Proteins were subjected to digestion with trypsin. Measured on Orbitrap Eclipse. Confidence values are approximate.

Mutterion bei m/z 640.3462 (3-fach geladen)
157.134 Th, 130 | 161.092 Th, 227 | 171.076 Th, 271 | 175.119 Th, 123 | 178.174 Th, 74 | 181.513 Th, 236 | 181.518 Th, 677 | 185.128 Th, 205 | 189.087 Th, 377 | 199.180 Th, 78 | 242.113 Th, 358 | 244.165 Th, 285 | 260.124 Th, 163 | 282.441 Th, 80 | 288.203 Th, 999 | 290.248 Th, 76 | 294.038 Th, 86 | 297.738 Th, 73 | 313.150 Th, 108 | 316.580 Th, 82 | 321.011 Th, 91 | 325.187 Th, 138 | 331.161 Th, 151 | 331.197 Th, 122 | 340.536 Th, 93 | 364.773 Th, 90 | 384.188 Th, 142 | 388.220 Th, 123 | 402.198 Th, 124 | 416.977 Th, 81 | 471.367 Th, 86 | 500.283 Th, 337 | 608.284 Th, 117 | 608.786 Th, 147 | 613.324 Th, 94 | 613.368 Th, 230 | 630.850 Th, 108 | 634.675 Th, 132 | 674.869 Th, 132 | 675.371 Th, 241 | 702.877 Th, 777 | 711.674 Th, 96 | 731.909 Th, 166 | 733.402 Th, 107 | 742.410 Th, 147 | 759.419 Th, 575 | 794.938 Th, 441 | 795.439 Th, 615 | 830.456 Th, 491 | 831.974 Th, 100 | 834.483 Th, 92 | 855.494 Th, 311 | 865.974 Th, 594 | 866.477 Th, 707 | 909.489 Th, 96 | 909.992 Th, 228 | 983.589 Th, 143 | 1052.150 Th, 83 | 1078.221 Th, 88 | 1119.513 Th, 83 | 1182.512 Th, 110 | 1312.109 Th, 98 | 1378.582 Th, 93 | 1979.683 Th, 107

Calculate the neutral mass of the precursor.
By the relation M = (m/z − 1.00728) × 3, M is 1918.017 Da.

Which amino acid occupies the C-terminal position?
Arginine, symbol R.

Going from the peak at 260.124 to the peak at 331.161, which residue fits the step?
The interval measures 71.037 and matches alanine (A), residue mass 71.037.

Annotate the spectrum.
{"int. AL-CO": 157.134, "a2": 161.092, "b2-H2O": 171.076, "y1": 175.119, "int. AL": 185.128, "b2": 189.087, "b3-H2O": 242.113, "b3": 260.124, "y2": 288.203, "b4-H2O": 313.150, "b4": 331.161, "b5-H2O": 384.188, "b5": 402.198, "y4": 500.283, "y5": 613.368, "y10++": 630.850, "p-NH3+++": 634.675, "y12++": 702.877, "y6": 742.410, "y13++": 759.419, "y14++": 794.938, "y14++ 13C": 795.439, "y15++": 830.456, "y7": 855.494, "y16++": 865.974, "y16++ 13C": 866.477, "y17++": 909.489, "y8": 983.589}

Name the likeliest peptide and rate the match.
1) TSAAALGSNYKLEIPDLR	99%

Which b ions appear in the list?
b2, b3, b4 and b5.

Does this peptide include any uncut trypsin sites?
1 missed, following K11.

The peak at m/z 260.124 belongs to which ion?
You are looking at b3 at m/z 260.124, which corresponds to the first 3 residues (TSA), charge 1+.